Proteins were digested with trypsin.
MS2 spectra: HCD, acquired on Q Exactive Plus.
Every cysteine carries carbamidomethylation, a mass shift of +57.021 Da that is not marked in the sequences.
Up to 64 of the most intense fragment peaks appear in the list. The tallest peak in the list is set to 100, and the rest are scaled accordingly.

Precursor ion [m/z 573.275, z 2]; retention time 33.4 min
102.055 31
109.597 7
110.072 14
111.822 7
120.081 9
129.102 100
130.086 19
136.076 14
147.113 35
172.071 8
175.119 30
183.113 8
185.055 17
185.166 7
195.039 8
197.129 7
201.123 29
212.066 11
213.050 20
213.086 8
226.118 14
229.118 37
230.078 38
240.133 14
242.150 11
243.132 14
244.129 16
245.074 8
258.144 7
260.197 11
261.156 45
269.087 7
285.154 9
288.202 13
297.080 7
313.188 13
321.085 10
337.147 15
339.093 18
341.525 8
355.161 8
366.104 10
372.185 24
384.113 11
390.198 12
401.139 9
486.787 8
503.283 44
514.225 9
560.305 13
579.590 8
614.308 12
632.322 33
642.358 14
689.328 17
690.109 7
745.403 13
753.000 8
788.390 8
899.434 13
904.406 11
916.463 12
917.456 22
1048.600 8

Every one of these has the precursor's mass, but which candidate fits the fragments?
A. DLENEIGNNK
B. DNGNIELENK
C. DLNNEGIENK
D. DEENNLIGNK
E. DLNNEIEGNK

The answer is B, DNGNIELENK. Matched b and y ions by option: 4 for A, 10 for B, 6 for C, 3 for D and 4 for E.

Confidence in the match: secure
Explained peaks: imm(E) (102.055) | y1-18 (129.102) | y1-17 (130.086) | y1 (147.113) | b2-18 (212.066) | b2-17 (213.050) | b2 (230.078) | y2-17 (244.129) | y2 (261.156) | b3-18 (269.087) | int(GNI) (285.154) | y3-18 (372.185) | b4-17 (384.113) | y3 (390.198) | b4 (401.139) | y4 (503.283) | b5 (514.225) | y5-18 (614.308) | y5 (632.322) | y6 (745.403) | y8-17 (899.434) | y8 (916.463)